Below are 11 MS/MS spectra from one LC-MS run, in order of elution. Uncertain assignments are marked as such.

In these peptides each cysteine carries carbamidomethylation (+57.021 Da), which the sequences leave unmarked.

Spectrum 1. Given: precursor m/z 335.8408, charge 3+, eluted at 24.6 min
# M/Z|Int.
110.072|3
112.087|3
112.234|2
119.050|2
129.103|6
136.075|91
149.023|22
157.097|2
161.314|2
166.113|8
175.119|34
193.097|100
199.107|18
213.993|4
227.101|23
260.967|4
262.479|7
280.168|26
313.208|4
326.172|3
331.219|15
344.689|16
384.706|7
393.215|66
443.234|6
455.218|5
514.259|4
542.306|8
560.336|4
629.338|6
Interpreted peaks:
  112.09 imm R-17
  136.08 imm Y
  166.11 y2^2
  175.12 y1
  193.10 a2
  199.11 int PE-28
  227.10 int PE
  262.48 y6^3
  280.17 y4^2
  313.21 y2-18
  326.17 int PEV
  331.22 y2
  344.69 y5^2
  384.71 y6-17^2
  393.22 y6^2
  443.23 y3-17
  514.26 int EVER
  542.31 y4-17
First choice: GYPEVERR [very strong, 99%]
Elemental formula: C43H68N14O14; Monoisotopic mass: 1004.5039 Da; Error: -3.3 ppm; Observed mass: 1004.501 Da; Order taken from the database: G1-Y2, V5-E6

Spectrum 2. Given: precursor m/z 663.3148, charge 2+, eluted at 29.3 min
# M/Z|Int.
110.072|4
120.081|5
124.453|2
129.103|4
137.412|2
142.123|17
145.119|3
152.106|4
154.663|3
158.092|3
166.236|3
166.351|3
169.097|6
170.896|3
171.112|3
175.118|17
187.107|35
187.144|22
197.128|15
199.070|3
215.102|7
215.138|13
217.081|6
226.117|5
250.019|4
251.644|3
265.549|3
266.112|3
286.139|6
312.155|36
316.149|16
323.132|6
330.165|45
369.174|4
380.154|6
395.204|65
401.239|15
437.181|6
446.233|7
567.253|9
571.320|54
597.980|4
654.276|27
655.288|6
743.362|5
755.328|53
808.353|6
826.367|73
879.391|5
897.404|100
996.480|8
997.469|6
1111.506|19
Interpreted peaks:
  158.09 y1-17
  171.11 int VA
  175.12 y1
  187.11 int N(deam)V-28
  187.14 a2
  197.13 b2-18
  199.07 int TN(deam)-18
  215.10 int N(deam)V
  215.14 b2
  217.08 int TN(deam)
  286.14 int N(deam)VA
  312.16 b3-18
  316.15 int TN(deam)V
  330.17 b3
  395.20 y3
  567.25 y5
  654.28 y6
  755.33 y7
  808.35 y8-18
  826.37 y8
  879.39 y9-18
  897.40 y9
  996.48 y10
  1111.51 y11
First choice: LTN(deam)VAATSGDGYR [strong, 90%]
Elemental formula: C55H88N16O22; Monoisotopic mass: 1324.6259 Da; Error: -8.2 ppm; Observed mass: 1324.615 Da; Order taken from the database: L1-T2, G9-D10, G11-Y12

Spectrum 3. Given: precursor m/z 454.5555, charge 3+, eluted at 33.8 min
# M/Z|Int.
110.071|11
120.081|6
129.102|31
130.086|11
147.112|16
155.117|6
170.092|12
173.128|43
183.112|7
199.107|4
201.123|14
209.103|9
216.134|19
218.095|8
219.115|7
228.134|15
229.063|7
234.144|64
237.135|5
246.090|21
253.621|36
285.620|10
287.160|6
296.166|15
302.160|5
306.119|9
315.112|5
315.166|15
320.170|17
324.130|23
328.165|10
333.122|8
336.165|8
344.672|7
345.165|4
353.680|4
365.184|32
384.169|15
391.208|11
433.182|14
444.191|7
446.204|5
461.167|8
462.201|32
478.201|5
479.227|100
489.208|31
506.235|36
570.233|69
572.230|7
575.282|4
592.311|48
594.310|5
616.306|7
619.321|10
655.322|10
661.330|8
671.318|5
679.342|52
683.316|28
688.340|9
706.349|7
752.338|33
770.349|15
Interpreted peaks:
  110.07 imm H
  129.10 y1-18
  130.09 y1-17
  147.11 y1
  173.13 int IS-28
  183.11 b2-64
  201.12 int IS
  209.10 int HA
  216.13 y2-18
  218.10 int NM-28
  219.12 a2
  228.13 int IN
  234.14 y2
  237.14 int VH
  246.09 int NM
  285.62 b5^2
  315.11 int NMS-18
  315.17 int SIN
  320.17 b3-64
  324.13 int HAD
  333.12 int NMS
  365.18 y3
  384.17 b3
  391.21 b4-64
  446.20 int SINM
  462.20 y4-17
  479.23 y4
  506.24 b5-64
  570.23 b5
  575.28 y5-17
  592.31 y5
  619.32 b6-64
  655.32 a6
  661.33 y6-18
  679.34 y6
  683.32 b6
  706.35 b7-64
  752.34 b7-18
  770.35 b7
First choice: M(ox)VHADISINMSK [very strong, 99%]
Elemental formula: C56H96N16O19S2; Monoisotopic mass: 1360.6479 Da; Error: -2.4 ppm; Observed mass: 1360.645 Da; Order taken from the database: M1-H3, A4-D5

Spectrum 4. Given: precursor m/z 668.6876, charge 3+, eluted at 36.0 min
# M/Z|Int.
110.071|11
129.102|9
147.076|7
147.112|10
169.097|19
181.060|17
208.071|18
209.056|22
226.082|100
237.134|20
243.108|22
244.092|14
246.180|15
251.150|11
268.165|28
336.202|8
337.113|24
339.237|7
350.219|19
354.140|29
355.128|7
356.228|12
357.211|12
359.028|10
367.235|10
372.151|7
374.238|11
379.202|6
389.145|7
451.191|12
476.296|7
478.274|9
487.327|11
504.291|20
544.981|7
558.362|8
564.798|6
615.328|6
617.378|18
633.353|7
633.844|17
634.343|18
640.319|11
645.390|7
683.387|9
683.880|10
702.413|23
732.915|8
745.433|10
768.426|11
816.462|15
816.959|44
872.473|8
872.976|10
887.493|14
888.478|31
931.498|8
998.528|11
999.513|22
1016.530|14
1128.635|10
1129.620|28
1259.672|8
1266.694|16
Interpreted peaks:
  110.07 imm H
  129.10 y1-18
  147.11 y1
  169.10 int PA
  226.08 b2-18
  237.13 int VH
  243.11 int NQ
  244.09 b2
  246.18 y2
  251.15 int HL
  268.17 int PAV
  336.20 int VVH
  350.22 int VHL
  354.14 b3-18
  355.13 b3-17
  356.23 y3-18
  357.21 y3-17
  367.24 int PAVV
  372.15 b3
  374.24 y3
  451.19 b4-18
  478.27 int VHLQ
  487.33 y4
  504.29 int PAVVH
  558.36 y5
  617.38 int PAVVHL
  633.84 y12^2
  634.34 y12^2 isotope
  645.39 y6
  683.39 y13^2
  702.41 y7
  732.92 y14^2
  768.43 y15^2
  816.96 y16^2
  872.47 y17-17^2
  872.98 y17-17^2 isotope
  888.48 y9
  998.53 y10-18
  999.51 y10-17
  1016.53 y10
  1129.62 y11
  1266.69 y12
First choice: ENQPAVVHLQGQ(deam)GSAIQVK [moderate, 70%] / ENQPAVVHLQ(deam)GQGSAIQVK [very weak, 25%]
The doubt is over which residue is modified.
Observed mass: 2003.041 Da

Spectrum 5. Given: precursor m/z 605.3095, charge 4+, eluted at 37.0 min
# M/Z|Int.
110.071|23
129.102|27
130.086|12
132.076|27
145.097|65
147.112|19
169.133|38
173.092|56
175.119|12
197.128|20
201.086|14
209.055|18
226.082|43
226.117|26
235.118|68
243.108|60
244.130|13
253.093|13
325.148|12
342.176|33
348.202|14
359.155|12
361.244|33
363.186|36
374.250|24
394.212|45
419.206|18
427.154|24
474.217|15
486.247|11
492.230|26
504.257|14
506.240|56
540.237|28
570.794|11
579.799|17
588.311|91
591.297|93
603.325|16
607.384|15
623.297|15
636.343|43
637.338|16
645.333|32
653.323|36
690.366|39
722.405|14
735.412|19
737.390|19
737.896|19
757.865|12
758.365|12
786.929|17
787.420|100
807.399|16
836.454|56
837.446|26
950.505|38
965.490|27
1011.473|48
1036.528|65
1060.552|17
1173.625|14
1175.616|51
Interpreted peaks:
  110.07 imm H
  129.10 y1-18
  130.09 y1-17
  147.11 y1
  173.09 y3-18^2
  348.20 int PHL
  359.16 int KDD
  363.19 y3
  394.21 y7^2
  427.15 b4
  474.22 y4-18
  492.23 y4
  506.24 b9^2
  540.24 b5
  591.30 y5
  623.30 b11^2
  653.32 b6
  690.37 y6
  757.87 b14-18^2
  758.37 b14-18^2 isotope
  787.42 y7
  807.40 b15-18^2
  1011.47 b9
  1060.55 y10
  1173.63 y11
First choice: SSHDLLKDDPHLSSVPVVESEK [very strong, 99%]
Elemental formula: C104H168N28O38; Monoisotopic mass: 2417.2074 Da; Error: +0.6 ppm; Observed mass: 2417.209 Da; Order taken from the database: S1-D4, K7-D9, P10-H11, S13-V15, S20-E21

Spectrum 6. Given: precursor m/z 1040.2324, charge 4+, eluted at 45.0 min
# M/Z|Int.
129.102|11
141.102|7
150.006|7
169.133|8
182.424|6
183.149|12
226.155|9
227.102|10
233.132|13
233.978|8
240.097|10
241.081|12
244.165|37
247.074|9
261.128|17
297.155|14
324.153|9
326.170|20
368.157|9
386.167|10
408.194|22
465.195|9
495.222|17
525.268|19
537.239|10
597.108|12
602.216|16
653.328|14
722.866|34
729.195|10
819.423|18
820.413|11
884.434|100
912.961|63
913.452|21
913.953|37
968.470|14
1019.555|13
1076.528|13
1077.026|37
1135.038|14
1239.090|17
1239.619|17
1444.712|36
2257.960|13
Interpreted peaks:
  129.10 y1-18
  226.16 y2-18
  227.10 int PE
  233.13 a2
  244.17 y2
  247.07 int MD
  261.13 b2
  297.16 int PAQ
  324.15 int PPE
  326.17 int PLD
  368.16 int QEQ-18
  386.17 int QEQ
  408.19 b3
  495.22 b4
  525.27 y15^3
  653.33 int PLDAQQ
  722.87 y14^2
  819.42 y8
  884.43 y17^2
  912.96 y18^2
  968.47 y19-17^2
  1019.56 y10
  1076.53 y21^2
  1239.09 y24^2
  1444.71 y14
First choice: M(ox)LFSPEEMDLSQEQPLDAQQGPPEPAQESLSGSESKPK [strong, 90%]
Elemental formula: C176H277N45O67S2; Monoisotopic mass: 4156.9093 Da; Error: -2.1 ppm; Observed mass: 4156.900 Da; Order taken from the database: M1-L2, P5-Q14, P15-D17, A18-Q20, P25-E28, S29-L30, S31-K36, P37-K38

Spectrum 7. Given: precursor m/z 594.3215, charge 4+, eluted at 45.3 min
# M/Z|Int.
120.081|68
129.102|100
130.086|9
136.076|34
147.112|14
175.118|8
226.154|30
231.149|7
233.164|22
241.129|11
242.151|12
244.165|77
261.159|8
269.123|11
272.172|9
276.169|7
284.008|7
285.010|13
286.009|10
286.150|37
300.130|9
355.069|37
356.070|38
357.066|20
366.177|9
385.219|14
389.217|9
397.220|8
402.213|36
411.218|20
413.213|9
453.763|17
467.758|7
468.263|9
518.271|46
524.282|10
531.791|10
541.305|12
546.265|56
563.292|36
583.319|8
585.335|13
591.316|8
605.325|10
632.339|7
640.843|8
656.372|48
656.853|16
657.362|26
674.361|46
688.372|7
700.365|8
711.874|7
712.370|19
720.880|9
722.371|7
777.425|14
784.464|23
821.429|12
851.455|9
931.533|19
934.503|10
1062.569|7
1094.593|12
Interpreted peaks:
  120.08 imm F
  129.10 y1-18
  130.09 y1-17
  136.08 imm Y
  147.11 y1
  226.15 y2-18
  233.16 int FL-28
  242.15 int LQ
  244.17 y2
  261.16 int FL
  269.12 b2-17
  276.17 int KF
  286.15 b2
  300.13 int ANN
  366.18 b3-17
  389.22 y10^3
  402.21 b6-18^2
  411.22 b6^2
  413.21 int ANNL
  467.76 b7^2
  518.27 a4
  531.79 b8^2
  546.27 b4
  583.32 y10^2
  585.34 y5
  605.33 b9^2
  640.84 b10^2
  656.37 y6
  656.85 y11^2
  674.36 b5
  712.37 y12-17^2
  720.88 y12^2
  722.37 b11^2
  777.43 y13^2
  784.46 y7
  821.43 b6
  931.53 y8
  934.50 b7
  1062.57 b8
  1094.59 y9
First choice: REPYKFLQFAYFKANNLPK [very strong, 99%]
Elemental formula: C115H168N28O27; Monoisotopic mass: 2373.2634 Da; Error: -2.7 ppm; Observed mass: 2373.257 Da; Order taken from the database: R1-E2, P3-Y4, N15-L17

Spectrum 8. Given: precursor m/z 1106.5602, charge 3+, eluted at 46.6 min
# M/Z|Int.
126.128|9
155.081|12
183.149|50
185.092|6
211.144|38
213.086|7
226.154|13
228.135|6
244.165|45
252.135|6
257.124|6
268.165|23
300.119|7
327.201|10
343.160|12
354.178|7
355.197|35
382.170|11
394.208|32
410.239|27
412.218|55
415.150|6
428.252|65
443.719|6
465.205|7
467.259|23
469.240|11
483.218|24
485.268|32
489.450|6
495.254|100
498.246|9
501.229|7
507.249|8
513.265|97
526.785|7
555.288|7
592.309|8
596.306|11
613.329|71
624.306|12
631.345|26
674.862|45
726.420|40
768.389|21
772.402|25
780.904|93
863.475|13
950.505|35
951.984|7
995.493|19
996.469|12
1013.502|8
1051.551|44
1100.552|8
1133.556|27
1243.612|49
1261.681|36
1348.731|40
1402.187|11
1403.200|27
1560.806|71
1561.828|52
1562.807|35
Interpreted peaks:
  155.08 int PG
  183.15 int PI-28
  185.09 int SP
  211.14 int PI
  213.09 int DP
  226.15 y2-18
  228.14 int LGG
  244.17 y2
  252.14 b3-18
  300.12 int PDS
  343.16 int SGTP
  355.20 y7-17^2
  410.24 y4-18
  428.25 y4
  501.23 int PGTSGT
  596.31 y6-17
  613.33 y6
  631.35 y12^2
  674.86 y13^2
  726.42 y7
  772.40 y15-17^2
  780.90 y15^2
  863.48 y8
  950.51 y9
  951.98 y19^2
  1051.55 y10
  1100.55 parent-18^3
  1261.68 y12
  1348.73 y13
  1402.19 y29^2
  1560.81 y15
First choice: (ac)-LGGSGTPGTSGTLSSLGGLDPDSPITSHLGQPSPK [strong, 90%]
Elemental formula: C141H229N39O53; Monoisotopic mass: 3316.6423 Da; Error: +5.0 ppm; Observed mass: 3316.659 Da; Order taken from the database: L1-T6, P7-L16, G17-D20, P21-D22, P24-I25, G30-Q31, P32-S33, P34-K35

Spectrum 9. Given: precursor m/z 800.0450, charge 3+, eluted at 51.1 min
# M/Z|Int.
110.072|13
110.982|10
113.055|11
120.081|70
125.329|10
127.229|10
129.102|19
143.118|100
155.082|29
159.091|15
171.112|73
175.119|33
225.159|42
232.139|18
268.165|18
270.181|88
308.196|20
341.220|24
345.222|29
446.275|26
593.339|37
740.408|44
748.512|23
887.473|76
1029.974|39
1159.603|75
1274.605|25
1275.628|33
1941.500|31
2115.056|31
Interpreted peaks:
  110.07 imm H
  120.08 imm F
  143.12 a2
  171.11 b2
  175.12 y1
  232.14 y2
  270.18 b3
  341.22 b4
  345.22 y3
  446.28 y4
  593.34 y5
  740.41 y6
  887.47 y7
  1159.60 y10
  1274.61 y11
First choice: GLVAMANAGSHDN(deam)GSQFFFTLGR [strong, 95%]
Elemental formula: C105H156N30O33S; Monoisotopic mass: 2397.1172 Da; Error: -1.7 ppm; Observed mass: 2397.113 Da; Order taken from the database: G1-L2, M5-D12, G14-Q16

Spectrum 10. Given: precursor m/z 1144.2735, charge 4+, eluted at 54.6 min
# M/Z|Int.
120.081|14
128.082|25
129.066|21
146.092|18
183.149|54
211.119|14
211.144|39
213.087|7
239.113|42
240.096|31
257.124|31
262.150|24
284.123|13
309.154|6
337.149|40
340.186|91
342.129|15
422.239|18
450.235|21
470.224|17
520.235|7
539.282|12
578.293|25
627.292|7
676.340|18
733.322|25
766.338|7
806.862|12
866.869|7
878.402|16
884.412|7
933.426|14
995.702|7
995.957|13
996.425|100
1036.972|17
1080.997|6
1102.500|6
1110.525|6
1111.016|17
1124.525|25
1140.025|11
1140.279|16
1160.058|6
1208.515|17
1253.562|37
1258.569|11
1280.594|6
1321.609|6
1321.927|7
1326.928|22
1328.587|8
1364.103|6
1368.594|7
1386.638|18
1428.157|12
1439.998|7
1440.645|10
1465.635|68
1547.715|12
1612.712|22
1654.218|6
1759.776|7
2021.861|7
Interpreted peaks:
  120.08 imm F
  183.15 int PL-28
  211.14 int PL
  213.09 int PD
  239.11 b2-18
  240.10 b2-17
  257.12 b2
  262.15 y2
  284.12 int EPG
  337.15 b3-17
  340.19 int PLE
  342.13 int PDE
  450.24 b4-17
  470.22 int PDEK
  520.24 y4
  539.28 int PGEAAL
  578.29 b5-18
  627.29 y10^2
  676.34 b6-17
  733.32 y12^2
  806.86 y13^2
  933.43 b9-17
  996.43 y8
  1124.53 y9
  1140.03 parent-17^4
  1140.28 parent-17^4 isotope
  1253.56 y10
  1280.59 y21-17^2
  1326.93 y35^3
  1368.59 y11
  1440.00 y38^3
  1465.64 y12
  1612.71 y13
  1759.78 y14
First choice: QQPLEPGEAALHSDSQDGHQMALLNFFFPDEKPYSEEESR [strong, 90%]
Elemental formula: C200H293N53O69S; Monoisotopic mass: 4573.0768 Da; Error: -2.6 ppm; Observed mass: 4573.065 Da; Order taken from the database: P3-E5, P6-F26, P33-E36, S39-R40

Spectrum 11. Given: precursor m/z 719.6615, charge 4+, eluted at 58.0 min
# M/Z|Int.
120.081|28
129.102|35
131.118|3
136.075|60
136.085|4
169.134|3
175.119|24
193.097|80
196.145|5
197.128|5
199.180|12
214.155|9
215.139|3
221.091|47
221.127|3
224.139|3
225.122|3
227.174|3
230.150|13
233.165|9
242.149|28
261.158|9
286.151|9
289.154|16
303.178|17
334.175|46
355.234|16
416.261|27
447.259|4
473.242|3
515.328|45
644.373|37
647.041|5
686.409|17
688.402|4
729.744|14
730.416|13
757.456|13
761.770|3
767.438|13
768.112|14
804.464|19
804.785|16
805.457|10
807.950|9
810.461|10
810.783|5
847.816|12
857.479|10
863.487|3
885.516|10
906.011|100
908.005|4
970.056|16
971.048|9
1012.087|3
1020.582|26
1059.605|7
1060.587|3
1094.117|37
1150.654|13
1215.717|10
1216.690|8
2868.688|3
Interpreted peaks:
  120.08 imm F
  136.08 imm Y
  169.13 int PV-28
  175.12 y1
  193.10 a2
  197.13 int PV
  199.18 int LL-28
  214.16 int LQ-28
  215.14 int TL
  221.09 b2
  227.17 int LL
  230.15 int TK
  233.17 int IF-28
  242.15 int LQ
  261.16 int IF
  286.15 y2-17
  303.18 y2
  334.18 b3
  355.23 int LLQ
  416.26 y3
  447.26 b4
  515.33 y4
  644.37 y5
  647.04 y16^3
  686.41 y11^2
  688.40 b6
  729.74 y18^3
  757.46 y6
  767.44 y19^3
  807.95 y13^2
  847.82 y21^3
  857.48 y14^2
  885.52 y22^3
  906.01 y15^2
  970.06 y16^2
  1020.58 y17^2
  1094.12 y18^2
  1150.65 y19^2
  1215.72 y10
First choice: GYLLQIFTKPVQDRPTLFLEVIQR as its M+1 isotope [strong, 90%]
Elemental formula: C135H216N34O35; Monoisotopic mass: 2873.6167 Da; Observed mass: 2874.617 Da (M+1 peak); Order taken from the database: G1-Y2, Q12-D13, P15-F18

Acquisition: Sample species: Homo sapiens. Peptides were generated by digestion with trypsin. Acquired with HCD fragmentation.